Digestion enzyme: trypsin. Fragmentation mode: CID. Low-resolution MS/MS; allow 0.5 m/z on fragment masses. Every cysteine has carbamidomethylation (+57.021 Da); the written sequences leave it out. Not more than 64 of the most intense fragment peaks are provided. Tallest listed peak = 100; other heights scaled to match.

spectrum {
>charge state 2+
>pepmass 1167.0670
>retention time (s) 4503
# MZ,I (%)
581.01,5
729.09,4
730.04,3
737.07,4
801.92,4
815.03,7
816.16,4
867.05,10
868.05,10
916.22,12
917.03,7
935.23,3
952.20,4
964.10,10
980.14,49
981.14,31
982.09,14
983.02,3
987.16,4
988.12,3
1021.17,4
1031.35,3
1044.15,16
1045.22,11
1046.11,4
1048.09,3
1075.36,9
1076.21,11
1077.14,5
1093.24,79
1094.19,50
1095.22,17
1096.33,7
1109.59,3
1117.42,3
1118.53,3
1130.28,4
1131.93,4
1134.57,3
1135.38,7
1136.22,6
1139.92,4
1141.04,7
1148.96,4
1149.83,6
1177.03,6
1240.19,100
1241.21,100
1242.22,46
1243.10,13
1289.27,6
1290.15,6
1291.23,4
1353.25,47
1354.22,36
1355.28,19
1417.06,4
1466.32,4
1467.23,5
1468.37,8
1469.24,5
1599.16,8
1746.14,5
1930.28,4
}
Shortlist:
1. LAMQEFM[Oxidation]ILPVGATSFSEAM[Oxidation]K (confidence 60%)
2. LAM[Oxidation]QEFMILPVGATSFSEAM[Oxidation]K (confidence 30%)
The doubt is over which residue is modified.
Observed mass: 2332.119 Da
Explained peaks (best match):
581.01 y5
815.03 y7
816.16 y7 13C
867.05 b7
916.22 y8
917.03 y8 13C
952.20 a8
980.14 b8
981.14 b8 13C
987.16 y9
988.12 y9 13C
1044.15 y10
1045.22 y10 13C
1075.36 b9-H2O or y19++
1076.21 b9-NH3
1077.14 b9-NH3 13C
1093.24 b9
1094.19 b9 13C
1240.19 y12
1289.27 b11
1353.25 y13
1354.22 y13 13C